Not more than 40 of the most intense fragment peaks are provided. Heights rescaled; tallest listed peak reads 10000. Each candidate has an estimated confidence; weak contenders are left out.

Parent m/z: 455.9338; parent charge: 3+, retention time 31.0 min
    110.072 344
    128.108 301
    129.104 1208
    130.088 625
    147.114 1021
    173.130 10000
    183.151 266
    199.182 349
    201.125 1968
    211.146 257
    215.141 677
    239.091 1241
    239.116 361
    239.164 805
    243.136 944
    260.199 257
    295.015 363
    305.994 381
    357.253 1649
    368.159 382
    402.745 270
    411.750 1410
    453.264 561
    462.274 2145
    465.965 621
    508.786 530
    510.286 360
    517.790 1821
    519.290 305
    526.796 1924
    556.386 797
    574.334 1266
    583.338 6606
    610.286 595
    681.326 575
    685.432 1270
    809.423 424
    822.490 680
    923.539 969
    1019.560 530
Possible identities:
- SLIETHEAKPLK, probability 99%
PTMs: none
Formula: C61H104N16O19
Theoretical neutral mass: 1364.7664 Da
Mass error: +9.7 ppm
Intensity explained: 84%
Species: Homo sapiens
Residues whose order the peaks leave open: S1-L2, A8-K9
Identified fragments: 147.114 [y1], 260.199 [y2], 357.253 [y3], 556.386 [y5], 685.432 [y6], 822.490 [y7], 411.750 [y7^2], 923.539 [y8], 462.274 [y8^2], 526.796 [y9^2], 583.338 [y10^2], 201.125 [b2], 129.104 [y1-H2O], 130.088 [y1-NH3], 402.745 [y7-H2O^2], 453.264 [y8-H2O^2], 517.790 [y9-H2O^2], 574.334 [y10-H2O^2], 173.130 [a2], 183.151 [int(PL-CO)], 211.146 [int(PL)], 215.141 [int(IE-CO)], 239.116 [int(TH)], 243.136 [int(IE)], 368.159 [int(ETH)], 110.072 [imm. H]

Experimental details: Sample origin: Homo sapiens. Frag. method: HCD.